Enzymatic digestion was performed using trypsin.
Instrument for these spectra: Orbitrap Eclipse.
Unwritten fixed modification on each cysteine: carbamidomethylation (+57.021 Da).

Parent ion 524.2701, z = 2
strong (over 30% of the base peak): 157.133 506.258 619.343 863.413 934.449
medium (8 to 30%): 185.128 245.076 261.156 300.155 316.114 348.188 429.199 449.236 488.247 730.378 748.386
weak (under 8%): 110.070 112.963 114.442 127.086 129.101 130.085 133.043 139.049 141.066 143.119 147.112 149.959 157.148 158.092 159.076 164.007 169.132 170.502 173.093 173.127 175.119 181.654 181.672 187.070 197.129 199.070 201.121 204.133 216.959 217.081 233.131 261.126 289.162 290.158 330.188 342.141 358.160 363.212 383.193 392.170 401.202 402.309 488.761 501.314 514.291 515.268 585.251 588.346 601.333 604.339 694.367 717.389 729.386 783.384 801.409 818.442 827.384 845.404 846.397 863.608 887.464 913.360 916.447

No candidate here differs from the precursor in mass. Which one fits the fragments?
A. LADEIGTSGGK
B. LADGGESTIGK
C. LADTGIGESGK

The answer is A, LADEIGTSGGK.

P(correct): 99%
Ion assignments: y(1)+ (147.112) | y(2)+ (204.133) | y(3)+ (261.156) | y(4)+ (348.188) | y(5)+ (449.236) | y(6)+ (506.258) | y(7)+ (619.343) | y(8)+ (748.386) | y(9)+ (863.413) | y(10)+ (934.449) | b(2)+ (185.128) | b(3)+ (300.155) | b(4)+ (429.199) | y(1)-H2O+ (129.101) | y(1)-NH3+ (130.085) | y(6)-H2O+ (488.247) | y(7)-H2O+ (601.333) | y(8)-H2O+ (730.378) | y(9)-H2O+ (845.404) | y(10)-H2O+ (916.447) | a(2)+ (157.133) | a(4)+ (401.202) | precursor-H2O++ (515.268) | internal-GT-H2O (141.066) | internal-GT (159.076) | internal-AD (187.070) | internal-DE-CO (217.081) | internal-DE (245.076) | internal-ADE (316.114) | internal-DEI (358.160)